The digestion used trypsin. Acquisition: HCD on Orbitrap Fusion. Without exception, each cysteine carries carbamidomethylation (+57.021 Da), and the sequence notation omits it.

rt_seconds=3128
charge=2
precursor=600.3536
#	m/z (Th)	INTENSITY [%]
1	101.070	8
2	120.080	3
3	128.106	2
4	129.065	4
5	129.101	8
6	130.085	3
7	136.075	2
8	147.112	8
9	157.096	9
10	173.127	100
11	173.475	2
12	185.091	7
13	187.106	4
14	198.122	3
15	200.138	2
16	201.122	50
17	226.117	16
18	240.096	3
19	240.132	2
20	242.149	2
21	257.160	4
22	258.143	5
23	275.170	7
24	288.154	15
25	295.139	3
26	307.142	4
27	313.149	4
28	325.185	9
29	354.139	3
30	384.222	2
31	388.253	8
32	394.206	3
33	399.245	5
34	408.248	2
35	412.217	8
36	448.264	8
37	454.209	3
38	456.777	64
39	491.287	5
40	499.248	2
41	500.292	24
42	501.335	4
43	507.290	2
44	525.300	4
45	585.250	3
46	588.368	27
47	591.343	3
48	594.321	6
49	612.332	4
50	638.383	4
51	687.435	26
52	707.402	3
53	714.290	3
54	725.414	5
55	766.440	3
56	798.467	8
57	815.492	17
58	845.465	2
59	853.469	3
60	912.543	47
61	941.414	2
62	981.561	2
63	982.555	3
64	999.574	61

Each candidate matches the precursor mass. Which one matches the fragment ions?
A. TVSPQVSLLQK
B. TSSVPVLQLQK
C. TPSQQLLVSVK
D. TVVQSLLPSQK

The answer is A.

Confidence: firm, 99%
Fragment matches: 147.112 is y(1) | 275.170 is y(2) | 388.253 is y(3) | 501.335 is y(4) | 588.368 is y(5) | 687.435 is y(6) | 815.492 is y(7) | 408.248 is y(7)++ | 912.543 is y(8) | 456.777 is y(8)++ | 999.574 is y(9) | 500.292 is y(9)++ | 201.122 is b(2) | 288.154 is b(3) | 612.332 is b(6) | 129.101 is y(1)-H2O | 130.085 is y(1)-NH3 | 257.160 is y(2)-H2O | 258.143 is y(2)-NH3 | 798.467 is y(7)-NH3 | 399.245 is y(7)-H2O++ | 448.264 is y(8)-NH3++ | 981.561 is y(9)-H2O | 982.555 is y(9)-NH3 | 491.287 is y(9)-H2O++ | 594.321 is b(6)-H2O | 173.127 is a(2) | 591.343 is prec-H2O++ | 157.096 is int SP-CO | 185.091 is int SP | 187.106 is int VS | 198.122 is int PQ-CO | 226.117 is int PQ | 242.149 is int LQ | 295.139 is int SPQ-H2O | 313.149 is int SPQ | 325.185 is int PQV | 412.217 is int VSPQ | 525.300 is int PQVSL | 638.383 is int PQVSLL | 101.070 is immonium Q
Another precursor seems to contribute: EQNLEMFCK (2+, m/z 599.77): 307.142 is y(2) | 454.209 is y(3) | 585.250 is y(4) | 714.290 is y(5) | 941.414 is y(7)